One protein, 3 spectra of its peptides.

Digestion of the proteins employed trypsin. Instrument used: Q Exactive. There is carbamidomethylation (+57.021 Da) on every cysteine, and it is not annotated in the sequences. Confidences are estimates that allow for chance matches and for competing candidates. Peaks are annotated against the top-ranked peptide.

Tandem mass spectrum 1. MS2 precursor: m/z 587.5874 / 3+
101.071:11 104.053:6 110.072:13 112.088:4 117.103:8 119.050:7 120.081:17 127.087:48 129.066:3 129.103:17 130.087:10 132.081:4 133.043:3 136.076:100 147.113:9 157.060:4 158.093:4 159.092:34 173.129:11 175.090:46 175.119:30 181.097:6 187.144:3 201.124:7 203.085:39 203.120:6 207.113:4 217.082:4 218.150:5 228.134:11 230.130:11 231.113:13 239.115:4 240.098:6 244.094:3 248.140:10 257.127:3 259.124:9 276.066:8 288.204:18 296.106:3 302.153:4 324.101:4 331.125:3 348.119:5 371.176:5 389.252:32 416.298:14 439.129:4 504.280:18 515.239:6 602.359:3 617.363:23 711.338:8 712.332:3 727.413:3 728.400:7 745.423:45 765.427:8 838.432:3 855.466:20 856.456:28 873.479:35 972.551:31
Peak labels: 147.113 (y(1)); 416.298 (y(3)); 602.359 (y(5)); 765.427 (y(6)); 324.101 (b(2)); 439.129 (b(3)); 129.103 (y(1)-H2O); 130.087 (y(1)-NH3); 296.106 (a(2)); 112.088 (imm R-NH3); 133.043 (imm C(cam)); 136.076 (imm Y)
Proposed peptide: YCDCYAYYADLRK
Certainty: 0.99

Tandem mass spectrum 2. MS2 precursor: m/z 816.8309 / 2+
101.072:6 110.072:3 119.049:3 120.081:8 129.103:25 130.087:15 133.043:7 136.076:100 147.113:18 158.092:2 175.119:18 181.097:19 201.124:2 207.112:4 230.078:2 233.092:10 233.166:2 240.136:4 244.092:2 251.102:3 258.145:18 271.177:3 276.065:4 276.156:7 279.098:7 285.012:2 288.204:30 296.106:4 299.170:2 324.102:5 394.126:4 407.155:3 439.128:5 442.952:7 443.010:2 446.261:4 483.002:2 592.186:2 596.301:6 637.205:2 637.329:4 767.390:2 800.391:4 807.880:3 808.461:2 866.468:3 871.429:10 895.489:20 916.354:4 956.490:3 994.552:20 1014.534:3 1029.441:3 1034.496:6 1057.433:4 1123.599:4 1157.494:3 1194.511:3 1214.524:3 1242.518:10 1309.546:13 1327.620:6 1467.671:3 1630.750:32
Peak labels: 175.119 (y(1)); 288.204 (y(2)); 637.329 (y(5)); 800.391 (y(6)); 871.429 (y(7)); 1034.496 (y(8)); 1194.511 (y(9)); 1309.546 (y(10)); 324.102 (b(2)); 439.128 (b(3)); 158.092 (y(1)-NH3); 271.177 (y(2)-NH3); 296.106 (a(2)); 133.043 (imm C(cam)); 136.076 (imm Y)
Proposed peptide: YCDCYAYYADLR
Certainty: 0.99

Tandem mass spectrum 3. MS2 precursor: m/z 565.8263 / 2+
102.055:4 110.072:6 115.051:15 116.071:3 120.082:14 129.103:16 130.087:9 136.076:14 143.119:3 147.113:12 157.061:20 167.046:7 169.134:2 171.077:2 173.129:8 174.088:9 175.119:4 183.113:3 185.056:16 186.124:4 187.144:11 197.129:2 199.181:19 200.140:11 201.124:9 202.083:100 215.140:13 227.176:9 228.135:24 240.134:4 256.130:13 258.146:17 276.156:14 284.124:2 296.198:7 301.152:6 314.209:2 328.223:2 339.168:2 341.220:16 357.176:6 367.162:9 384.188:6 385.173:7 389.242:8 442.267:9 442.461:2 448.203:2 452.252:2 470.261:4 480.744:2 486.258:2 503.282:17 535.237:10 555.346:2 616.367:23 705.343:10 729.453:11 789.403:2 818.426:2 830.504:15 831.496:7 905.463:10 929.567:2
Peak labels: 147.113 (y(1)); 276.156 (y(2)); 389.242 (y(3)); 503.282 (y(4)); 616.367 (y(5)); 729.453 (y(6)); 830.504 (y(7)); 929.567 (y(8)); 202.083 (b(2)); 301.152 (b(3)); 129.103 (y(1)-H2O); 130.087 (y(1)-NH3); 258.146 (y(2)-H2O); 486.258 (y(4)-NH3); 185.056 (b(2)-NH3); 284.124 (b(3)-NH3); 384.188 (b(4)-H2O); 385.173 (b(4)-NH3); 174.088 (a(2)); 173.129 (internal-VT-CO); 183.113 (internal-VT-H2O); 187.144 (internal-TI-CO); 197.129 (internal-TI-H2O); 199.181 (internal-IL-CO); 200.140 (internal-LN-CO); 201.124 (internal-VT); 215.140 (internal-TI); 227.176 (internal-IL); 228.135 (internal-LN); 296.198 (internal-VTI-H2O); 314.209 (internal-VTI); 328.223 (internal-TIL); 339.168 (internal-NIE-H2O); 341.220 (internal-ILN); 357.176 (internal-NIE); 442.267 (internal-TILN); 470.261 (internal-LNIE); 102.055 (imm E)
Proposed peptide: SNVTILNIEK
Certainty: 0.99

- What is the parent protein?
  N-acetyltransferase domain-containing protein (FUT82_12740, A0A0B7GXI5, Treponema phagedenis).

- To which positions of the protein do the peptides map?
  SNVTILNIEK (2-11), YCDCYAYYADLR (169-180), YCDCYAYYADLRK (169-181).

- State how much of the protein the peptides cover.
  Of 376 residues, they cover 23 (6%).